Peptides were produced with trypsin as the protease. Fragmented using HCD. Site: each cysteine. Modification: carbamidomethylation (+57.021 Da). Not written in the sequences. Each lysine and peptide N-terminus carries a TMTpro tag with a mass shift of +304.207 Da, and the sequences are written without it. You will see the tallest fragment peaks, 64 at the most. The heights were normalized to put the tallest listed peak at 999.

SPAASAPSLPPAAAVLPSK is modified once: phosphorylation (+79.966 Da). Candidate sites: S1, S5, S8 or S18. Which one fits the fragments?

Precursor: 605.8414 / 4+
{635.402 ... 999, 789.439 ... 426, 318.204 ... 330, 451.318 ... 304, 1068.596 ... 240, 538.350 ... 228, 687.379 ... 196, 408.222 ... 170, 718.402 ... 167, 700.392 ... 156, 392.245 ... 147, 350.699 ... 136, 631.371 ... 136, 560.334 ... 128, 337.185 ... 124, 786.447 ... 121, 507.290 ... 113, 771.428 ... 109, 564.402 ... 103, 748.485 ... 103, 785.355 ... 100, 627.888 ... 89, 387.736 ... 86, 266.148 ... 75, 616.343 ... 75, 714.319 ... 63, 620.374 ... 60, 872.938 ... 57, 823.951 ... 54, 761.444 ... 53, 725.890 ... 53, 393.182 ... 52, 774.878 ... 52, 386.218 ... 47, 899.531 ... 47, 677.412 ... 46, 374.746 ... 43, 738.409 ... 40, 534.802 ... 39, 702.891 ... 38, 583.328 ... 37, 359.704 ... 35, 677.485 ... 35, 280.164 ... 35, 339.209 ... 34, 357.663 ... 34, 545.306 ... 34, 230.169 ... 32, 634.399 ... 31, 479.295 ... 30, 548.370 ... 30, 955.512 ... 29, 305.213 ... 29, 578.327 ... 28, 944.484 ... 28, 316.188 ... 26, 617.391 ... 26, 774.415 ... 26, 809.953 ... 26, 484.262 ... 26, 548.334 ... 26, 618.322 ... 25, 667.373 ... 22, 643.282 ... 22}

The modified site is S8, giving SPAASAPS[Phospho]LPPAAAVLPSK. b5 at 718.402 and b6 at 789.439 will fit S8 but will not fit S5. b1 at 392.245, b5 at 718.402 and b6 at 789.439 will fit S8 but will not fit S1. When tested against y3 2+ at 318.204, y2 at 538.350 and y3 at 635.402, the placement at S8 holds and the placement at S18 does not.

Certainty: 99%
Marked peaks:
| m/z | ion |
|---|---|
| 266.148 | internal-PPA |
| 305.213 | whole tag |
| 318.204 | y3 2+ |
| 337.185 | internal-PPAA |
| 374.746 | y4 2+ |
| 392.245 | b1 |
| 408.222 | internal-PPAAA |
| 451.318 | y1 |
| 507.290 | internal-PPAAAV |
| 538.350 | y2 |
| 560.334 | b3 |
| 617.391 | y3-H2O |
| 627.888 | y10 2+ |
| 631.371 | b4 |
| 635.402 | y3 |
| 643.282 | internal-PS[Phospho]LPPA |
| 700.392 | b5-H2O |
| 718.402 | b5 |
| 748.485 | y4 |
| 761.444 | a6 |
| 771.428 | b6-H2O |
| 789.439 | b6 |
| 955.512 | b8-H3PO4 |
| 1068.596 | b9-H3PO4 |